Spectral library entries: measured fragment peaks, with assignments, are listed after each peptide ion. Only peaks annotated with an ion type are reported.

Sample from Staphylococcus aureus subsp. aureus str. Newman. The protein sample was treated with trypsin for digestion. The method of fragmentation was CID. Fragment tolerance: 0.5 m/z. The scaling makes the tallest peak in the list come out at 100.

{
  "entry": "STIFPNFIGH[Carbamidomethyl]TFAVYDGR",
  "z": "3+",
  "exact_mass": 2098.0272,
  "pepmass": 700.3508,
  "productMz": [284.16, 449.33, 510.40, 551.21, 600.20, 609.51, 680.48, 681.42, 795.72, 826.20, 899.77, 956.35],
  "h": [7, 4, 2, 10, 9, 2, 7, 2, 2, 100, 60, 23],
  "ann": ["b3-H2O", "b4", "y4", "y14^3", "y15^3", "y5", "y6", "y6 isotope", "b14^2", "y14^2", "y15^2", "y16^2"]
}
Est. probability: 85%